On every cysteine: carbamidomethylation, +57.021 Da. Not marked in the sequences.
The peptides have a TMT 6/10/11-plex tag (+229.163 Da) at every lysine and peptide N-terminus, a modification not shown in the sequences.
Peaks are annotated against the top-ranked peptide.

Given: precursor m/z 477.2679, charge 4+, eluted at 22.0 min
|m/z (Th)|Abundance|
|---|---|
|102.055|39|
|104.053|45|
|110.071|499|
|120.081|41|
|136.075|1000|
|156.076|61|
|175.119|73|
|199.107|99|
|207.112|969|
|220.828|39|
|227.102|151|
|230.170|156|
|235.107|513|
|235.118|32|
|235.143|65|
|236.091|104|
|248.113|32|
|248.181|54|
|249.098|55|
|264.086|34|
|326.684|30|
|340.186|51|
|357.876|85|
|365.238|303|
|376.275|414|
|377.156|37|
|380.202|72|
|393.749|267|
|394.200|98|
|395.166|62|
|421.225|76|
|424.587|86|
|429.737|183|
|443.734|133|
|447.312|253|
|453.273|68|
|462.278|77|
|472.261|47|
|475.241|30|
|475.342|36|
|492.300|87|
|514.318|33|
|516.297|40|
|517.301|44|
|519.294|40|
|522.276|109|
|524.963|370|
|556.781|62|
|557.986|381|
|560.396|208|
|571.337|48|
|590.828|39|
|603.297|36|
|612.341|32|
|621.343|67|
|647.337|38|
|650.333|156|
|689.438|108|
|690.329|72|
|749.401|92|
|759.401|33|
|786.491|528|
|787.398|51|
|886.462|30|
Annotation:
376.275 → y1
447.312 → y2
560.396 → y3
689.438 → y4
786.491 → y5
393.749 → y5^2
462.278 → y6^2
590.828 → y8^2
453.273 → y6-H2O^2
517.301 → y7-H2O^2
340.186 → internal-PEL
377.156 → internal-EQH-H2O
395.166 → internal-EQH
102.055 → imm(E)
110.071 → imm(H)
136.075 → imm(Y)
230.170 → whole tag
Best candidate: AYVYEQHPELAK
How sure: 99%
Competing matches: none found
Precursor mass error: +1.2 ppm | Intensity explained: 42% | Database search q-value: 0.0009 | Source protein: Uncharacterized protein (DQK91_02315, A0A6P1ZLU3) | Residues: 55-66 | Organism: Oceanidesulfovibrio marinus | Neutral mass: 1905.042 Da | Order not fixed by the main ion series: A1-Y4, E5-Q6

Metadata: The sample comes from Oceanidesulfovibrio marinus. The sample was digested using trypsin. The instrument was Q Exactive Plus, and the fragmentation method was HCD.